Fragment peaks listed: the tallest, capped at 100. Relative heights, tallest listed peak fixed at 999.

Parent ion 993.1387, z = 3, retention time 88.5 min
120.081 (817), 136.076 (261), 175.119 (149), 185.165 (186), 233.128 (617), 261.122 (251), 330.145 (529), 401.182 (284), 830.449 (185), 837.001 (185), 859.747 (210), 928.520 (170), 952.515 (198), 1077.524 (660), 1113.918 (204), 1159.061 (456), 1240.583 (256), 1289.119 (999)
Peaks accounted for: 175.119 is y1, 952.515 is y8, 830.449 is y14++, 1077.524 is y18++, 1159.061 is y19++, 1240.583 is y20++, 1289.119 is y21++, 330.145 is b3, 401.182 is b4, 233.128 is internal PY-CO, 261.122 is internal PY, 120.081 is immonium F, 136.076 is immonium Y
Peptide candidates: {"(-17.03)-QAFAPYYSEDYTENLLHLHDAEIVR": "90%"}
PTMs: cyclisation to pyroglutamate on the N-terminus
Monoisotopic mass: 2976.3930 Da
Explained intensity: 86%
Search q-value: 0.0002
Protein: Protein regulator of cytokinesis 1 (Prc1, Q99K43)
Position in protein: 316-340
Precursor neutral mass: 2976.394 Da

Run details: The sample comes from Mus musculus. Experimental condition: strain: mHippoE-2; material: hippocampal cell line lysate; extract: RNA pulldown, streptavidin-agarose, biotin elution. The digesting enzyme was trypsin. Recorded on Q Exactive HF.